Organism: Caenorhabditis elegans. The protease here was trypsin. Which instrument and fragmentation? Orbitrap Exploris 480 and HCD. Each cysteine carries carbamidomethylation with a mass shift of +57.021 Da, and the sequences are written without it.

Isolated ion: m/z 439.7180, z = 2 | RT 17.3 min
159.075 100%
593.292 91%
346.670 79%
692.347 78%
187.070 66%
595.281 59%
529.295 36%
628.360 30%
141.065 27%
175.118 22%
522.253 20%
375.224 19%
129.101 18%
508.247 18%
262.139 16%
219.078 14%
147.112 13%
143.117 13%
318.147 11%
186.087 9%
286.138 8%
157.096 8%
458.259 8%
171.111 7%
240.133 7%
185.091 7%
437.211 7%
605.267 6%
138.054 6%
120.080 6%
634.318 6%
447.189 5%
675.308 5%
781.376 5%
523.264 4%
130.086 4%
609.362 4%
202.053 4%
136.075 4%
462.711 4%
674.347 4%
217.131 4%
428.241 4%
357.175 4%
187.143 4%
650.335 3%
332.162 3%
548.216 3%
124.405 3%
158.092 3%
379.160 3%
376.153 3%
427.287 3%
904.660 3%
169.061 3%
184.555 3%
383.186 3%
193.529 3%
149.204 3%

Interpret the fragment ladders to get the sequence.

The precursor ion at m/z 439.7180 carries charge 2+, so its neutral mass is 877.421 Da.

y ladder as read from the C-terminus, with water plus a proton (19.018) as the base:
y1 147.112: +128.094 = K
y2 262.139: +115.027 = D
y3 375.224: +113.085 = L/I
y4 522.253: +147.029 = M(+15.99)
y5 593.292: +71.039 = A
Beyond the last y ion, up to the whole peptide (MH+): 285.14 = a gap, perhaps E + R, or V + W

b ions in order from the N-terminus, measured from a proton (1.007):
b? 187.070: +186.063 = a gap, perhaps W, or A + D, or E + G
b? 286.138: +99.068 = V
b? 357.175: +71.037 = A

Together the steps give <gap 186.063>VAM[Oxidation]LDK, with each open stretch written as its mass. Mass does not tell L from I, so L stands for either.

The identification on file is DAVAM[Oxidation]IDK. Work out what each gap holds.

DA accounts for the 186.063 gap (calc. 186.064).
The whole peptide comes to 877.422 Da, against 877.421 measured.

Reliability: 0.99
Matched peaks: 147.11 [y1 +K] | 262.14 [y2 +D] | 375.22 [y3 +I] | 522.25 [y4 +M[Oxidation]] | 593.29 [y5 +A] | 187.07 [b2 +DA] | 286.14 [b3 +V] | 357.18 [b4 +A] | 129.10 [y1-H2O] | 130.09 [y1-NH3] | 458.26 [y4-CH4SO] | 529.30 [y5-CH4SO] | 628.36 [y6-CH4SO] | 674.35 [y6-H2O] | 169.06 [b2-H2O] | 159.08 [a2] | 318.15 [int VAM[Oxidation]] | 332.16 [int AM[Oxidation]I] | 376.15 [int M[Oxidation]ID] | 447.19 [int AM[Oxidation]ID]